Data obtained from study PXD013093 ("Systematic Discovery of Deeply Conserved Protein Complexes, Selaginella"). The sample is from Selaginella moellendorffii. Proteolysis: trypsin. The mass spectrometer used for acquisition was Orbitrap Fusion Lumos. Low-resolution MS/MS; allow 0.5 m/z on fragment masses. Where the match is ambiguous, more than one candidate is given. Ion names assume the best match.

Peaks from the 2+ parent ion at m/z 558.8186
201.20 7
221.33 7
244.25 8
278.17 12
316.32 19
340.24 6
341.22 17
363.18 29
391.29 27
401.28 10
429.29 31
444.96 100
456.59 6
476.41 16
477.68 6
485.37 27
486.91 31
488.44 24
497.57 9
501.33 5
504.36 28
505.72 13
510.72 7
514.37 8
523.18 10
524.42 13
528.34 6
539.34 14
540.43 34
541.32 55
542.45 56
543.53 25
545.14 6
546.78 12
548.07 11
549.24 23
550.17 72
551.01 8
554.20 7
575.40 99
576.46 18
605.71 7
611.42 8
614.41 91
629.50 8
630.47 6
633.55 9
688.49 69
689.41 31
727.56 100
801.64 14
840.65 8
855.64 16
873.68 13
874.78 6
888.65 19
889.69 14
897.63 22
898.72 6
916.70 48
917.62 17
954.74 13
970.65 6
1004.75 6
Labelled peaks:
244.25	y2 +PK
391.29	y3 +F
488.44	y4 +P
575.40	y5 +S
688.49	y6 +L
801.64	y7 +L
916.70	y8 +D
201.20	b2 +LS
316.32	b3 +D
429.29	b4 +L
542.45	b5 +L
629.50	b6 +S
873.68	b8 +PF
970.65	b9 +P
524.42	b5-H2O
611.42	b6-H2O
855.64	b8-H2O
401.28	a4 or y7++
550.17	prec-H2O++
543.53	b5 isotope
576.46	y5 isotope
689.41	y6 isotope
874.78	b8 isotope
917.62	y8 isotope
Peptide call: LSDLLSPFPK
Chance of being right: 99%
Close rivals: none
Formula: C53H85N11O15
Error: -0.0 ppm
Share of listed intensity explained: 44%
Cleavages seen: 8 of 9
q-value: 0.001
Order not fixed by the main ion series: L1-S2